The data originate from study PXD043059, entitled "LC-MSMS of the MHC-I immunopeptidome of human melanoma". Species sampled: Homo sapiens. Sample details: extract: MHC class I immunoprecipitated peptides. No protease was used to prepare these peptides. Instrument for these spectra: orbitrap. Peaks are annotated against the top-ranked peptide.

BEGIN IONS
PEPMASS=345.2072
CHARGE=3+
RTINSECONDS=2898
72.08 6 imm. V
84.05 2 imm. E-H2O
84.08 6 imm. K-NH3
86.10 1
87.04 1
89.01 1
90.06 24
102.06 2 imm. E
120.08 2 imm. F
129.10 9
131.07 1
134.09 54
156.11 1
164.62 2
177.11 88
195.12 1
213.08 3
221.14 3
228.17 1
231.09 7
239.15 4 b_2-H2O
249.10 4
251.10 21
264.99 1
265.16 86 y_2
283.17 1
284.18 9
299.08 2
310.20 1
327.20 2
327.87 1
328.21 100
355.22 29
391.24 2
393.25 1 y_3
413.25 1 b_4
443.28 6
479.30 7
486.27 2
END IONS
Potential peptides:
1. KQVGEVKFV 90%
Modifications: none
Calculated mass: 1032.5968 Da
Explained intensity: 22%
Bonds covered: 3 of 8
Source protein: Splicing regulatory glutamine/lysine-rich protein 1 (SREK1, Q8WXA9)
Location: 88-96
Precursor neutral mass: 1032.600 Da